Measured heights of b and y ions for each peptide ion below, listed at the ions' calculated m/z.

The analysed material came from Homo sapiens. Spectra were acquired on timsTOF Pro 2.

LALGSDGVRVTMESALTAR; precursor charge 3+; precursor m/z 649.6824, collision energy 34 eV
695.877 (1.000) (y13(2+))
618.357 (0.387) (y6)
881.959 (0.364) (y17(2+))
796.907 (0.353) (y15(2+))
617.832 (0.341) (y11(2+))
825.417 (0.272) (y16(2+))
917.478 (0.254) (y18(2+))
1416.715 (0.254) (b14)
347.204 (0.225) (y3)
753.391 (0.191) (y14(2+))
747.400 (0.185) (y7)
460.288 (0.121) (y4)
979.488 (0.121) (y9)
490.247 (0.075) (y9(2+))
531.325 (0.064) (y5)
878.440 (0.064) (y8)
1078.556 (0.058) (y10)

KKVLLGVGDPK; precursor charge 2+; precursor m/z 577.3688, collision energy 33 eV
582.434 (1.000) (b5)
639.455 (0.848) (b6)
897.540 (0.823) (y9)
738.524 (0.734) (b7)
685.388 (0.671) (y7)
257.197 (0.620) (b2)
244.166 (0.506) (y2)
416.214 (0.506) (y4)
572.304 (0.494) (y6)
910.572 (0.456) (b9)
795.545 (0.329) (b8)
359.193 (0.316) (y3)
1025.635 (0.291) (y10)
356.266 (0.266) (b3)
515.282 (0.127) (y5)
798.472 (0.127) (y8)
1007.625 (0.127) (b10)

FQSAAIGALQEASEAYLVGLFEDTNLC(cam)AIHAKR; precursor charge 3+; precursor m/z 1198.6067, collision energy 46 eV
1304.147 (1.000) (y23(2+))
276.134 (0.962) (b2)
511.310 (0.800) (y4)
1488.748 (0.800) (y27(2+))
844.433 (0.700) (y14(2+))
505.241 (0.675) (b5)
434.203 (0.587) (b4)
872.944 (0.587) (y15(2+))
592.322 (0.575) (y10(2+))
859.467 (0.538) (b9)
1616.327 (0.450) (y30(2+))
987.526 (0.400) (b10)
1580.808 (0.387) (y29(2+))
1239.626 (0.363) (y22(2+))
1368.177 (0.325) (y24(2+))
618.325 (0.312) (b6)
714.357 (0.312) (y12(2+))
1204.107 (0.312) (y21(2+))
1116.568 (0.300) (b11)
1659.843 (0.300) (y31(2+))
1183.636 (0.275) (y10)
746.383 (0.262) (b8)
1460.237 (0.262) (y26(2+))
649.835 (0.162) (y11(2+))
787.891 (0.150) (y13(2+))
1424.719 (0.150) (y25(2+))
1160.591 (0.137) (y20(2+))
675.346 (0.125) (b7)
979.020 (0.125) (y17(2+))

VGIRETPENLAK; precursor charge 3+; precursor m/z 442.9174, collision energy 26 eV
614.338 (1.000) (y11(2+))
574.320 (0.548) (y5)
585.828 (0.548) (y10(2+))
671.372 (0.539) (y6)
336.190 (0.452) (y6(2+))
590.820 (0.423) (b11(2+))
656.373 (0.423) (b6)
218.150 (0.404) (y2)
445.277 (0.336) (y4)
529.285 (0.240) (y9(2+))
555.325 (0.202) (b5)

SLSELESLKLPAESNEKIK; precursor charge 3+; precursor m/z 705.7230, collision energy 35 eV
1015.542 (1.000) (y9)
508.275 (0.330) (y9(2+))
958.023 (0.330) (y17(2+))
987.536 (0.312) (b9)
550.814 (0.295) (b10(2+))
728.922 (0.295) (y13(2+))
793.443 (0.241) (y14(2+))
1128.626 (0.241) (y10)
1256.721 (0.223) (y11)
388.292 (0.214) (y3)
628.864 (0.214) (y11(2+))
685.406 (0.214) (y12(2+))
1100.620 (0.205) (b10)
564.817 (0.196) (y10(2+))
914.507 (0.179) (y16(2+))
918.489 (0.134) (y8)
718.409 (0.098) (y6)
849.985 (0.098) (y15(2+))

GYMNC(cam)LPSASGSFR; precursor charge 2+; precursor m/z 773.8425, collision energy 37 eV
1195.552 (1.000) (y11)
711.342 (0.768) (y7)
836.343 (0.696) (b7)
921.479 (0.696) (y9)
808.395 (0.643) (y8)
466.175 (0.179) (b4)
1081.510 (0.179) (y10)

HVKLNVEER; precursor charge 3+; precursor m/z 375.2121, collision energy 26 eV
304.162 (1.000) (y2)
444.251 (0.721) (y7(2+))
433.204 (0.596) (y3)
478.314 (0.481) (b4)
759.400 (0.385) (y6)
365.230 (0.279) (b3)
532.273 (0.260) (y4)
592.357 (0.096) (b5)
646.315 (0.096) (y5)

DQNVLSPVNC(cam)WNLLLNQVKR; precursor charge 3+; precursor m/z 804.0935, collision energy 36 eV
358.136 (1.000) (b3)
1084.094 (0.623) (y18(2+))
457.204 (0.570) (b4)
977.538 (0.562) (y16(2+))
920.996 (0.544) (y15(2+))
967.484 (0.500) (b9)
379.238 (0.386) (y6(2+))
757.468 (0.228) (y6)
877.480 (0.219) (y14(2+))
244.093 (0.184) (b2)
1557.832 (0.096) (y12)

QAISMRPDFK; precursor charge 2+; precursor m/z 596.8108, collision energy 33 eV
880.435 (1.000) (y7)
313.187 (0.944) (b3)
1064.556 (0.694) (y9)
899.440 (0.625) (b8)
294.181 (0.528) (y2)
1046.509 (0.500) (b9)
506.261 (0.472) (y4)
662.362 (0.375) (y5)
793.403 (0.361) (y6)
993.519 (0.139) (y8)